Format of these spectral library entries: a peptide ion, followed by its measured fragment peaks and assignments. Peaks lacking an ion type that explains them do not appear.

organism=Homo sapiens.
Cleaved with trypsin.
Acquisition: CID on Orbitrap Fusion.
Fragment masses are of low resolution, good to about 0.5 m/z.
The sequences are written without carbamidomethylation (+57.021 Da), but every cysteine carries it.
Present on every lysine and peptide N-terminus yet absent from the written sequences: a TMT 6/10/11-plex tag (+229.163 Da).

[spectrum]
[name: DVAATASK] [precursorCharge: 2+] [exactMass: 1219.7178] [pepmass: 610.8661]
# mz|Rel. Int.|ion
345.22|59|b_1
376.24|30|y_1
416.27|25|a_2
444.28|56|b_2
445.24|11|b_2 isotope
463.32|29|y_2
515.34|43|b_3
516.28|11|b_3 isotope
534.30|34|y_3
535.47|7|y_3 isotope
586.39|43|b_4
587.40|10|b_4 isotope
601.93|100|prec-18(2+)
635.45|48|y_4
636.38|9|y_4 isotope
687.38|25|b_5
706.43|44|y_5
707.36|13|y_5 isotope
740.34|10|b_6-18
758.40|21|b_6
777.43|62|y_6
778.45|14|y_6 isotope
845.45|14|b_7
876.53|38|y_7
877.53|10|y_7 isotope
Confidence in the match: 0.99

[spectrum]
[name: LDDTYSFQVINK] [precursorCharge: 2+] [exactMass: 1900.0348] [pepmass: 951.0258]
# mz|Rel. Int.|ion
376.18|22|y_1
458.32|38|b_2
490.40|23|y_2
573.34|100|b_3
603.53|27|y_3
941.99|30|prec-18(2+)
1064.52|37|y_7
1227.54|28|y_8
1298.73|20|b_9
1328.85|87|y_9
1411.82|45|b_10
Confidence in the match: 0.99

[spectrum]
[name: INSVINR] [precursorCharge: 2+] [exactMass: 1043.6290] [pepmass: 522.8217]
# mz|Rel. Int.|ion
157.04|3|y_1-18
175.13|17|y_1
272.10|11|y_2-17
315.26|11|a_1
343.26|20|b_1
385.31|6|y_3-17
402.33|6|y_3
457.32|15|b_2
501.43|8|y_4
502.31|4|y_4 isotope
514.22|100|prec-18(2+)
544.37|13|b_3
545.34|3|b_3 isotope
588.34|9|y_5
615.45|5|a_4
625.38|4|b_4-18
643.41|36|b_4
644.34|14|b_4 isotope
685.43|6|y_6-17
702.41|30|y_6
703.45|10|y_6 isotope
756.52|33|b_5
757.50|13|b_5 isotope
870.54|33|b_6
871.52|14|b_6 isotope
Confidence in the match: 0.99